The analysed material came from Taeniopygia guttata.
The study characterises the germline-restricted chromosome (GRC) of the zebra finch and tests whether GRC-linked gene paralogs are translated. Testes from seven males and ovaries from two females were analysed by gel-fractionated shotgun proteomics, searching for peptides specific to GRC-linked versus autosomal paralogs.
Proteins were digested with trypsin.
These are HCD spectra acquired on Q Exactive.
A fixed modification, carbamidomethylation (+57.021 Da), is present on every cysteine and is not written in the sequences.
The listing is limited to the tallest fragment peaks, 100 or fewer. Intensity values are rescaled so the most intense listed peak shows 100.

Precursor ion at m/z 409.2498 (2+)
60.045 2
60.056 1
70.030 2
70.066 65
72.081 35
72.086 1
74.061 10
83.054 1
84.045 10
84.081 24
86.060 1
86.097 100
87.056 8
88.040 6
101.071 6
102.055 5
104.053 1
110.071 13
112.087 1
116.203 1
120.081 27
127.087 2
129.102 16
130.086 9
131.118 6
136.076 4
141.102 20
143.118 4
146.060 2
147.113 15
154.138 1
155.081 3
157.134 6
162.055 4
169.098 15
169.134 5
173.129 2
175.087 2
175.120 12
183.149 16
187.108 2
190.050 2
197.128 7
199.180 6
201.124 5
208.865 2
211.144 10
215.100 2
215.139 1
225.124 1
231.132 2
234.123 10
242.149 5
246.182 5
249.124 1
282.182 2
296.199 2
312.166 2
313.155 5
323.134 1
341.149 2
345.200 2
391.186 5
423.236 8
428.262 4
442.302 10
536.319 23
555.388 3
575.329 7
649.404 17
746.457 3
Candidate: APLLTFR
Est. probability: 0.95
Lower-ranked matches: none found
Chemical formula: C39H64N10O9; Theoretical neutral mass: 816.4858 Da; Error: -0.9 ppm; Backbone bonds with an ion: 5 of 6; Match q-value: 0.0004; Protein match: Uncharacterized protein (A0A674HSC4); Species: Taeniopygia guttata; Measured neutral mass: 816.485 Da
Marked peaks: immonium L/I = 86.097 | immonium P = 70.066 | immonium F = 120.081 | y4 = 536.319 | a2 = 141.102 | y5 = 649.404 | int(PL-CO) = 183.149 | b2 = 169.098 | y1 = 175.120 | immonium T = 74.061 | int(PL) = 211.144 | y3 = 423.236 | int(LT-H2O) = 197.128 | y6 = 746.457 | b3 = 282.182 | immonium R-NH3 = 112.087 | int(TF) = 249.124 | int(LT) = 215.139